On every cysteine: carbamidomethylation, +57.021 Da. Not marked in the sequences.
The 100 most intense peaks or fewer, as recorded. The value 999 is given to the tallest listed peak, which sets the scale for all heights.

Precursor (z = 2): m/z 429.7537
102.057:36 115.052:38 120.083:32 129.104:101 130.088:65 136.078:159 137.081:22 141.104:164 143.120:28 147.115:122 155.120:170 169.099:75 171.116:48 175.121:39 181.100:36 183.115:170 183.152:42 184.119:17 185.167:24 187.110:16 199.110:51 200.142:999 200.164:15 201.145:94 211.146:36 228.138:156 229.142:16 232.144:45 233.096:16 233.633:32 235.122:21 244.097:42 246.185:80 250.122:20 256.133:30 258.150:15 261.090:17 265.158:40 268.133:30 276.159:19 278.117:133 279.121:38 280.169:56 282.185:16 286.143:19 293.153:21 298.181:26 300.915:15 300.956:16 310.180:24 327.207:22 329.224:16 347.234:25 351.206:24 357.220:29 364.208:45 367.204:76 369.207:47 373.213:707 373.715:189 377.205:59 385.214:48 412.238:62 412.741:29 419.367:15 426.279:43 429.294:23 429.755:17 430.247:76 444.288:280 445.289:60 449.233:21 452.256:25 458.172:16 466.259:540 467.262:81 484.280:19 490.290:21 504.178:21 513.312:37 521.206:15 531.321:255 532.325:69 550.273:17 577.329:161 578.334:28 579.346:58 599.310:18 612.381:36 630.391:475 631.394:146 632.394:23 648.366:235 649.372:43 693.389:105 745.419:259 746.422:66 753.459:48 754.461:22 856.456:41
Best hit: IPASLTEK [good]
Molecular formula: C38H67N9O13 | Monoisotopic mass: 857.4858 Da | Error: +8.2 ppm | Explained intensity: 28% | Source protein: Sugar-phosphatase (yidA, A0AAW8RBG6) | Location: 169-176 | Species: Carnobacterium divergens | Neutral mass: 857.493 Da | Order not fixed by the main ion series: none
Interpreted peaks:
102.06 → immonium E
129.10 → y1-H2O
130.09 → y1-NH3
147.12 → y1
183.15 → a2
211.15 → b2
256.13 → PAS internal
258.15 → y2-H2O
276.16 → y2
282.19 → b3
351.21 → b4-H2O
364.21 → y7-H2O^2
373.21 → y7^2
373.72 → y7^2 iso1
377.21 → y3
429.76 → prec^2
490.29 → y4
577.33 → y5
578.33 → y5 iso1
599.31 → PASLTE internal
648.37 → y6
649.37 → y6 iso1
745.42 → y7
746.42 → y7 iso1
Another precursor seems to contribute: NIVSPTVK (2+, m/z 429.26): b2 228.14, y2 246.19, b3 327.21, y3 347.23, y4 444.29, y5 531.32, y6 630.39

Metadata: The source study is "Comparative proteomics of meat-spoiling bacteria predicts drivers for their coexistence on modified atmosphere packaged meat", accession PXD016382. The sample: material: bacterial cells; medium: meat simulation medium; time: exponential growth phase. Peptides were generated by digestion with trypsin. Recorded with HCD fragmentation (instrument: Q Exactive HF-X).